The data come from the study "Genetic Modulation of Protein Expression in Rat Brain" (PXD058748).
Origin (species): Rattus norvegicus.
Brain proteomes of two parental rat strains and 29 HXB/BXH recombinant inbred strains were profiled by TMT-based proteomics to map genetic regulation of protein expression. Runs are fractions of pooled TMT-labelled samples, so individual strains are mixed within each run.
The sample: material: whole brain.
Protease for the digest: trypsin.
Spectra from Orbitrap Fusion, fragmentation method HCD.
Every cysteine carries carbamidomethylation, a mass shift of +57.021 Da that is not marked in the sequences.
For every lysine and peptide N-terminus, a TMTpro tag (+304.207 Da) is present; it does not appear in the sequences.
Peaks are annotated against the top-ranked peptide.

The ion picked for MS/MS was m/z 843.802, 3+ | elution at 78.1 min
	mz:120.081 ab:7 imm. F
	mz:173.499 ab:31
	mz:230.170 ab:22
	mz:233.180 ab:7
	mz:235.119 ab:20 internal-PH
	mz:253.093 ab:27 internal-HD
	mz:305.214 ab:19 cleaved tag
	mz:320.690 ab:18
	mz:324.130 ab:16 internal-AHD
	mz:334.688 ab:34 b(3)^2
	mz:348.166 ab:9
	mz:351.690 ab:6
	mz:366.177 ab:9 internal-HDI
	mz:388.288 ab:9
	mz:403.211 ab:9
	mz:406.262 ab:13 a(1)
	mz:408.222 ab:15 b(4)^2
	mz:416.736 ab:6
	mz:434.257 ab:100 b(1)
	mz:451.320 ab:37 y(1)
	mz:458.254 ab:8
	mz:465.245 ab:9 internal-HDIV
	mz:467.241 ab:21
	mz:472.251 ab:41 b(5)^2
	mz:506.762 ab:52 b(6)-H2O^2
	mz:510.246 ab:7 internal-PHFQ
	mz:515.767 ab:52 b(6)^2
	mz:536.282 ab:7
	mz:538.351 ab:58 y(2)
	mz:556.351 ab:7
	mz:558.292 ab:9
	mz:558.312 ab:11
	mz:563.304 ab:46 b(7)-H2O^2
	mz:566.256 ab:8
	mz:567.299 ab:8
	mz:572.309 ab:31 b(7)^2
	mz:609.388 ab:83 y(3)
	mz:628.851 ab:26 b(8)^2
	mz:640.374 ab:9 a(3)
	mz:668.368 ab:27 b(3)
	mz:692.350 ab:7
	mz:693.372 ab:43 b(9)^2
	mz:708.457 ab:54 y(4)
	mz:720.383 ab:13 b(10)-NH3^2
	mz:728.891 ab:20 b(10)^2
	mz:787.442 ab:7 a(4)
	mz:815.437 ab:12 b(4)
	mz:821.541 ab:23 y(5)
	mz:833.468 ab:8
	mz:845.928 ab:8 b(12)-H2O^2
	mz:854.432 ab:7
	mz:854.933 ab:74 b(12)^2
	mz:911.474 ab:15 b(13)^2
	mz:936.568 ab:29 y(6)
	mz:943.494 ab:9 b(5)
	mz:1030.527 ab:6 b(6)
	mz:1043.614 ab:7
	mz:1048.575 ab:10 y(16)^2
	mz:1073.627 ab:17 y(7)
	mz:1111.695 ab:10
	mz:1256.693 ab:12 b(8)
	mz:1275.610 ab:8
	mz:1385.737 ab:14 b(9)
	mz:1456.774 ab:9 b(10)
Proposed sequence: EPHFQSLLEAHDIVASK [almost certain, 99%]
Chemical formula: C102[13C]14H183N25[15N]4O33
Bond coverage: 15 of 16
From protein: Protein associated with LIN7 2, MAGUK p55 family member (Pals2, B5DFE0)
Residues: 112-128
Protein's organism: Rattus norvegicus
Precursor neutral mass: 2528.384 Da
Residues the ladder does not order: P2-H3